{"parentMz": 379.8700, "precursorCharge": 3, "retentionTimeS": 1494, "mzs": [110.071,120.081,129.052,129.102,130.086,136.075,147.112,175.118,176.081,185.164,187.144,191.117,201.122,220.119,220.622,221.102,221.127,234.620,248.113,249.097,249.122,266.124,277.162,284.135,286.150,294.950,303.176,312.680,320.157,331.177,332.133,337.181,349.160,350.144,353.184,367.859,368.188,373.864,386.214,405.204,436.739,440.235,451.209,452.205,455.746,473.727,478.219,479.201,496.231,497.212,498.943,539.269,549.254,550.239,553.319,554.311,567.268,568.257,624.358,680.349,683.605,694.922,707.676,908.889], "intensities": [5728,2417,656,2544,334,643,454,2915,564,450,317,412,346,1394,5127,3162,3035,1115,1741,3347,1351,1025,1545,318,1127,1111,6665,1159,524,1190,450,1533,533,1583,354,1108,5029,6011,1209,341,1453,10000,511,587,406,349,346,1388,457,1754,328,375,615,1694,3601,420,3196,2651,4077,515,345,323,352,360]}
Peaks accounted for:
mz,ion
175.118,y1+ +R
303.176,y2+ +Q
440.235,y3+ +H
220.622,y3++
553.319,y4+ +L
277.162,y4++
624.358,y5+ +A
312.680,y5++
386.214,y6++ +F
436.739,y7++ +T
337.181,y8+++ +H
266.124,b2+ +QH
286.150,y2-NH3+
248.113,b2-H2O+
249.097,b2-NH3+
349.160,b3-H2O+
350.144,b3-NH3+
496.231,b4-H2O+
497.212,b4-NH3+
567.268,b5-H2O+
284.135,b5-H2O++
680.349,b6-H2O+
473.727,b8-NH3++
373.864,p-H2O+++
221.127,int(TF-CO)
249.122,int(TF)
320.157,int(TFA)
110.071,imm(H)
120.081,imm(F)
Possible sequences:
1) QHTFALHQR (prob. 90%)
Mods: none
Precursor mass error: +3.7 ppm
Explained intensity: 69%
Precursor neutral mass: 1136.588 Da

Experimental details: The sample under study is from Homo sapiens. The peptides result from digestion with trypsin. Spectra were acquired by HCD fragmentation.